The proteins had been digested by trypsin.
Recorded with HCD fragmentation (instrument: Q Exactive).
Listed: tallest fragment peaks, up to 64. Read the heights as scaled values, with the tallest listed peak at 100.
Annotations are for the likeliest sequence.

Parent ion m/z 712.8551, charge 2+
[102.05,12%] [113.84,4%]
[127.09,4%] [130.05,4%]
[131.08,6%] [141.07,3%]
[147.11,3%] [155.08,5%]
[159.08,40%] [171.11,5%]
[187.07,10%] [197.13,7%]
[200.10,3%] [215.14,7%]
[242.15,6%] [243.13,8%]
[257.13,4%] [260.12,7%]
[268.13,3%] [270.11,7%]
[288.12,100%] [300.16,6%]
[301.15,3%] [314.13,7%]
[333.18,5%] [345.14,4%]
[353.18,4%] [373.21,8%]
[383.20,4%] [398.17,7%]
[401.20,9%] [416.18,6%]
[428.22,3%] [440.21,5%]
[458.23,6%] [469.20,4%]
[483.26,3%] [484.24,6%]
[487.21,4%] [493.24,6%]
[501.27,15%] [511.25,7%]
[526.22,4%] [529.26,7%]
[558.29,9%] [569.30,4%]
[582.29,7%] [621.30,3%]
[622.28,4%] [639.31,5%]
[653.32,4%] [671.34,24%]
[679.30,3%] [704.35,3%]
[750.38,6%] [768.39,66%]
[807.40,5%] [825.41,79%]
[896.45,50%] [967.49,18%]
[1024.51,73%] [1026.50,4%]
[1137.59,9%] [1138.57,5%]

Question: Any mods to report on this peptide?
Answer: Yes, it bears oxidation on P10.

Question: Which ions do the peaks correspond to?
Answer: 147.11 -> y1 +K | 333.18 -> y3 +GE | 501.27 -> y5 +AP | 558.29 -> y6 +G | 671.34 -> y7 +P(ox) | 768.39 -> y8 +P | 825.41 -> y9 +G | 896.45 -> y10 +A | 967.49 -> y11 +A | 484.24 -> y11 2+ | 1024.51 -> y12 +G | 1137.59 -> y13 +I | 569.30 -> y13 2+ | 159.08 -> b2 +TG | 288.12 -> b3 +E | 401.20 -> b4 +I | 458.23 -> b5 +G | 529.26 -> b6 +A | 483.26 -> y5-H2O | 653.32 -> y7-H2O | 750.38 -> y8-H2O | 807.40 -> y9-H2O | 141.07 -> b2-H2O | 270.11 -> b3-H2O | 383.20 -> b4-H2O | 440.21 -> b5-H2O | 511.25 -> b6-H2O | 582.29 -> b7-H2O | 639.31 -> b8-H2O | 131.08 -> a2 | 260.12 -> a3 | 373.21 -> a4 | 704.35 -> parent-NH3 2+ | 127.09 -> int GP-CO | 155.08 -> int GP | 171.11 -> int IG | 187.07 -> int GE | 200.10 -> int GAA | 215.14 -> int EI-CO | 242.15 -> int IGA | 243.13 -> int EI | 257.13 -> int GAAG | 268.13 -> int GPP(ox) | 300.16 -> int GEI | 493.24 -> int PP(ox)GAPG | 102.05 -> immonium E

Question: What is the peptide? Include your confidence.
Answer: TGEIGAAGPP(ox)GAPGEK, good, 90%

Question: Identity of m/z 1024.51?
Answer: m/z: 1024.51 | Ion: y12 | Description: the last 12 residues (GAAGPPGAPGEK), charge 1+

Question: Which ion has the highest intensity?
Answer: It is b3 at m/z 288.12: the first 3 residues (TGE), charge 1+.

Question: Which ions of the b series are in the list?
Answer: b2, b3, b4, b5 and b6.